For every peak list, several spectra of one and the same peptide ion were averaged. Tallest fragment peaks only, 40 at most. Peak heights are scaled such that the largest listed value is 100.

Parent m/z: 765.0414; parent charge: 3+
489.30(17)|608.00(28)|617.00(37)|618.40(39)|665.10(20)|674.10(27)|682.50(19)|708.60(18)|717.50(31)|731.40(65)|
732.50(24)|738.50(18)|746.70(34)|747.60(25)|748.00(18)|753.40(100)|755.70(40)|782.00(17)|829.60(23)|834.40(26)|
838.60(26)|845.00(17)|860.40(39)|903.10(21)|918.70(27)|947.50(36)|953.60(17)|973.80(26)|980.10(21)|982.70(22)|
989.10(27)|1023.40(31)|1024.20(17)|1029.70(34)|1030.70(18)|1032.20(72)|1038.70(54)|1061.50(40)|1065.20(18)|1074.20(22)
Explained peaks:
- 489.30: y5
- 608.00: b12-H2O 2+
- 617.00: b12 2+
- 618.40: y6
- 674.10: b13 2+
- 717.50: b14 2+
- 731.40: y7
- 732.50: y7 13C
- 748.00: y15 2+
- 782.00: b15 2+
- 829.60: b16-H2O 2+
- 838.60: b16 2+
- 845.00: y17 2+
- 860.40: y8
- 903.10: b17 2+
- 918.70: y18 2+
- 947.50: y9
- 953.60: b18 2+
- 980.10: b19-H2O 2+
- 982.70: y19 2+
- 989.10: b19 2+
- 1032.20: y20 2+
- 1038.70: b20 2+
- 1061.50: y10
- 1065.20: b21-H2O 2+
- 1074.20: b21 2+
Top candidate: TEVQFGHAGSFANSELETAVAK - firm
Theoretical neutral mass: 2292.1022 Da; Intensity explained: 65%; Bond coverage: 15 of 21; Protein's organism: Schizosaccharomyces pombe; Residues whose order the peaks leave open: T1-E2, G6-H7, A8-A12

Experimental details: Sample species: Schizosaccharomyces pombe. These are CID spectra. Fragment m/z values are accurate only to about 0.5.